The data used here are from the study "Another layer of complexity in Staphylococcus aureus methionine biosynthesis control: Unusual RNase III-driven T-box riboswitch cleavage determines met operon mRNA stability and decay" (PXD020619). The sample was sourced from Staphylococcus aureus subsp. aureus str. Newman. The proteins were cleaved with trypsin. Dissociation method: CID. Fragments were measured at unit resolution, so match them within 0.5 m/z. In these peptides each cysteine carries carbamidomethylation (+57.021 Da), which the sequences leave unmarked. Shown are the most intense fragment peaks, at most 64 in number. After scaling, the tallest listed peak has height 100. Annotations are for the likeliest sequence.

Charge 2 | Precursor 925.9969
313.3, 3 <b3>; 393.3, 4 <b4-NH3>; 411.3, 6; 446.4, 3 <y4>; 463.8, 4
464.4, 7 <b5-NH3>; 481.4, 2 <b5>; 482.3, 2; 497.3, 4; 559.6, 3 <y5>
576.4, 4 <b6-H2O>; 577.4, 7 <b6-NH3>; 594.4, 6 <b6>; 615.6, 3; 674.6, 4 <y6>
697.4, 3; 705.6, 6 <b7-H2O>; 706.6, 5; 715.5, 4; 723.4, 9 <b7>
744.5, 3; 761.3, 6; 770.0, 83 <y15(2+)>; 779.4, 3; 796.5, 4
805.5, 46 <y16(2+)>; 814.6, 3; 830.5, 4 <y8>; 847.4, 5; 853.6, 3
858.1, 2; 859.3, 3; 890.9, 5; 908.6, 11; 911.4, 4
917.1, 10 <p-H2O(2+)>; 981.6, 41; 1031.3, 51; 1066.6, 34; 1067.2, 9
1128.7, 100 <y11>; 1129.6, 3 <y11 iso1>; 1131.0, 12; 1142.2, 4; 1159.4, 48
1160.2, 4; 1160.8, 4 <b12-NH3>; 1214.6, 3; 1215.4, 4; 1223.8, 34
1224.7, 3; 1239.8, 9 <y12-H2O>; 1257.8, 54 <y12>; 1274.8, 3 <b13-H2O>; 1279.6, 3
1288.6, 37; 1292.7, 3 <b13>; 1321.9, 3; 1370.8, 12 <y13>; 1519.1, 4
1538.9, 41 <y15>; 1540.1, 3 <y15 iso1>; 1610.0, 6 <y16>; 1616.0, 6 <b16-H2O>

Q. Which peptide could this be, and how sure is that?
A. QIAPAIEPSNGVDIIDAK (0.99)

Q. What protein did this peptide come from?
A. Dihydroorotase (pyrC, P65905), residues 29 to 46.

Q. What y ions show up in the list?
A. y4, y5, y6, y8, y11, y12, y13, y15 and y16.